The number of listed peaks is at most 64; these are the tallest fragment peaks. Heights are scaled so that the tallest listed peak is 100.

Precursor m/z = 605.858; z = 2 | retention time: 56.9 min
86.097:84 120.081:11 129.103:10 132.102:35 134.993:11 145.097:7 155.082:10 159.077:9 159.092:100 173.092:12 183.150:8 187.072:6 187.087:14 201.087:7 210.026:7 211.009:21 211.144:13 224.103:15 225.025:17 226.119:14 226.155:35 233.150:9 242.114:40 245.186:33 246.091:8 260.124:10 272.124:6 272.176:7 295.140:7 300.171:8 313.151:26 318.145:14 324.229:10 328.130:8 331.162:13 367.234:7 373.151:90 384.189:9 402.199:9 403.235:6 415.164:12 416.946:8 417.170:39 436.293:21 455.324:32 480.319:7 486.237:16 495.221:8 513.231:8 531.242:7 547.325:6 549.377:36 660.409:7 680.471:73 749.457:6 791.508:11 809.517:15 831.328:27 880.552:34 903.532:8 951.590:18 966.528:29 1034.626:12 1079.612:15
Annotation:
m/z 132.10: y1 +L
m/z 245.19: y2 +L
m/z 455.32: y4 +PI
m/z 680.47: y6 +PK
m/z 809.52: y7 +E
m/z 880.55: y8 +A
m/z 951.59: y9 +A
m/z 159.08: b2 +AS
m/z 260.12: b3 +T
m/z 331.16: b4 +A
m/z 402.20: b5 +A
m/z 531.24: b6 +E
m/z 966.53: b10
m/z 1079.61: b11 +L
m/z 791.51: y7-H2O
m/z 1034.63: y10-H2O
m/z 242.11: b3-H2O
m/z 313.15: b4-H2O
m/z 384.19: b5-H2O
m/z 513.23: b6-H2O
m/z 145.10: int TA-CO
m/z 155.08: int TA-H2O
m/z 173.09: int TA
m/z 183.15: int PI-CO
m/z 201.09: int AE
m/z 211.14: int PI
m/z 226.16: int PK
m/z 272.12: int AAE
m/z 324.23: int PIL
m/z 436.29: int PKPI
m/z 549.38: int PKPIL
m/z 86.10: imm. L/I
Proposed peptides: {"ASTAAEPKPILL": 0.99}
Modifications: none
Formula: C55H95N13O17
Cleavages seen: 8 of 11
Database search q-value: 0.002
Protein match: Mitochondrial-processing peptidase subunit beta (GEV33_005656, A0A8J6HE38)
Residues: 562-573
Protein's organism: Tenebrio molitor
Order not fixed by the main ion series: A1-S2, P7-K8, P9-I10

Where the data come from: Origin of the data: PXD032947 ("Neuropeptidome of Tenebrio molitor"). Species: Tenebrio molitor. Sample preparation did not include digestion with a protease. The instrument used was Q Exactive.